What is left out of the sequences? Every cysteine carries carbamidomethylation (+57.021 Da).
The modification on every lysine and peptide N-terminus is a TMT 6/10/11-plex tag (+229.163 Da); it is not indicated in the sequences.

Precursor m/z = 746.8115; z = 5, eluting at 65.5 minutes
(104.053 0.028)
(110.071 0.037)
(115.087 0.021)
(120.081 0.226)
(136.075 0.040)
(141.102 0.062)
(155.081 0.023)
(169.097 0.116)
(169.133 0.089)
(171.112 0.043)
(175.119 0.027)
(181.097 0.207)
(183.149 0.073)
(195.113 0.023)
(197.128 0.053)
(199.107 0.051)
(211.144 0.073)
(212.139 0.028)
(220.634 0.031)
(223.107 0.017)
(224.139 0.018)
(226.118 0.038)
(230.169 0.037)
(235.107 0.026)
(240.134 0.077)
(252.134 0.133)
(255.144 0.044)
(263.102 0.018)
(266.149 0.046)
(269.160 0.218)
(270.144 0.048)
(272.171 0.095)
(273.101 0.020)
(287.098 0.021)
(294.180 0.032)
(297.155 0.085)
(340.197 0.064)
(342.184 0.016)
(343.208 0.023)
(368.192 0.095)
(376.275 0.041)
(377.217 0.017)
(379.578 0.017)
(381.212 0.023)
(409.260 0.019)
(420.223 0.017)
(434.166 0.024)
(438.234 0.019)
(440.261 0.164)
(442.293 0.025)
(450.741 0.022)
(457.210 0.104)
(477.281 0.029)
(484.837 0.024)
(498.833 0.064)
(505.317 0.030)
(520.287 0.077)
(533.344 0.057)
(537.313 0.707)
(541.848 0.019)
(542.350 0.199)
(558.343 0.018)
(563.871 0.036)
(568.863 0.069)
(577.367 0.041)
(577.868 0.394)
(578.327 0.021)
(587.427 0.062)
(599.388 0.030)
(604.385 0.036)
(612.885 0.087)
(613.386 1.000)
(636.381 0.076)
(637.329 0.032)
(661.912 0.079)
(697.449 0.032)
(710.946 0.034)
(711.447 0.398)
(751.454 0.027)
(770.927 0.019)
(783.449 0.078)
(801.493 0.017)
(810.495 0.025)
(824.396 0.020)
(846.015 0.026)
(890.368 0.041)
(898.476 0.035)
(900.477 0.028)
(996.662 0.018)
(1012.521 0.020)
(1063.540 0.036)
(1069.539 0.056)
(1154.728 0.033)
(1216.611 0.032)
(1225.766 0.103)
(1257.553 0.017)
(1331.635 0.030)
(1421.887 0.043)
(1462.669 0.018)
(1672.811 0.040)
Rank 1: KPAAGLSAAPVPTAPAAGAPLMDFGNDFVPPAPR
How sure: 0.99
Modified residues: only the fixed ones | Share of listed intensity explained: 86% | Bond coverage: 24 of 33 | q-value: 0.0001 | Protein match: Reticulon-4 (RTN4, Q9NQC3) | Location: 58-91 | Organism: Homo sapiens | Residues whose order the peaks leave open: P2-G5, P12-T13, P15-A19, P20-L21
What each peak is: 175.12 is y1, 272.17 is y2, 343.21 is y3, 440.26 is y4, 220.63 is y4++, 537.31 is y5, 269.16 is y5++, 636.38 is y6, 783.45 is y7, 898.48 is y8, 1012.52 is y9, 1069.54 is y10, 1216.61 is y11, 1331.64 is y12, 1462.67 is y13, 1672.81 is y15, 587.43 is b1, 442.29 is b5++, 996.66 is b6, 498.83 is b6++, 542.35 is b7++, 1154.73 is b8, 577.87 is b8++, 1225.77 is b9, 613.39 is b9++, 661.91 is b10++, 1421.89 is b11, 711.45 is b11++, 810.50 is b13++, 846.02 is b14++, 255.14 is y2-NH3, 520.29 is y5-NH3, 533.34 is b7-H2O++, 568.86 is b8-H2O++, 604.39 is b9-H2O++, 751.45 is b12-NH3++, 801.49 is b13-H2O++, 141.10 is int. PA-CO, 169.10 is int. PA, 169.13 is int. PV-CO, 171.11 is int. GL, 181.10 is int. PT-H2O, 183.15 is int. PL-CO, 195.11 is int. PP, 197.13 is int. PV, 199.11 is int. PT, 211.14 is int. PL, 226.12 is int. GAP, 235.11 is int. DF-CO, 240.13 is int. PAA, 252.13 is int. PTA-H2O, 263.10 is int. DF, 266.15 is int. PPA, 270.14 is int. PTA, 287.10 is int. GND, 294.18 is int. PVP, 297.16 is int. PAAG, 342.18 is int. PLM, 368.19 is int. PAAGA, 434.17 is int. DFGN, 438.23 is int. PTAPA, 457.21 is int. PLMD, 104.05 is imm M, 120.08 is imm F, 230.17 is tag ion

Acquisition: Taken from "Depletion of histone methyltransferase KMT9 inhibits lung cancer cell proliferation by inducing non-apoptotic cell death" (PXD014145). The origin of the sample is Homo sapiens. Conditions of this sample: strain: A549; material: cells; time: 3 days after transfection; medium: DMEM with 10% fetal calf serum; mixed conditions: siControl and siKMT9alpha knock-down, 4 replicates each. The sample was digested using trypsin. Spectra were acquired by HCD fragmentation; the instrument was Q Exactive.